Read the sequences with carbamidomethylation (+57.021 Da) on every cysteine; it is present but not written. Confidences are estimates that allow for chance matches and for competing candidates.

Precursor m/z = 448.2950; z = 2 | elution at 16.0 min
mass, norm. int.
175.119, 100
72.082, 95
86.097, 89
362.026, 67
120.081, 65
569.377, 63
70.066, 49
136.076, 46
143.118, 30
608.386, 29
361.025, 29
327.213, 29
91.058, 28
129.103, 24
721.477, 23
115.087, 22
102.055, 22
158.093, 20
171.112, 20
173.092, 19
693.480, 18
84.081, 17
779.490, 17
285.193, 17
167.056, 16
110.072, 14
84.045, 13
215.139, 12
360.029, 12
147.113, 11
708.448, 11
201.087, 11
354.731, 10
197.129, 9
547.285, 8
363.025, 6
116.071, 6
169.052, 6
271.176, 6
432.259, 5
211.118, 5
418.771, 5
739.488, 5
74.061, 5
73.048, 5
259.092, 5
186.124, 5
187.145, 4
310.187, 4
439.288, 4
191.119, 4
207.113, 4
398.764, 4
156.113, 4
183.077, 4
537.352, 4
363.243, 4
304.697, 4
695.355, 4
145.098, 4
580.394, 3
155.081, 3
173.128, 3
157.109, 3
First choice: VARPLALR
Estimated probability: 0.50
Other candidates: VARPLAIR 0.50
Neutral mass: 894.575 Da
Ions assigned (top candidate):
70.066 Imm-P
72.082 Imm-V
86.097 Imm-L/I
143.118 a2
157.109 y1-H2O
158.093 y1-NH3
171.112 b2
175.119 y1
271.176 y2-NH3
285.193 y5++
304.697 b6++
310.187 b3-NH3
327.213 b3
354.731 y6-NH3++
363.243 y6++
398.764 y7++
439.288 precursor-H2O++
537.352 b5
569.377 y5
580.394 a6
608.386 b6
693.480 a7
708.448 y6-NH3
721.477 b7
779.490 y7-NH3

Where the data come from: The origin of the sample is Myxococcus xanthus DK 1622. The sample: strain: DK1622 derivative. Cleavage enzyme: trypsin. Acquired on Q Exactive.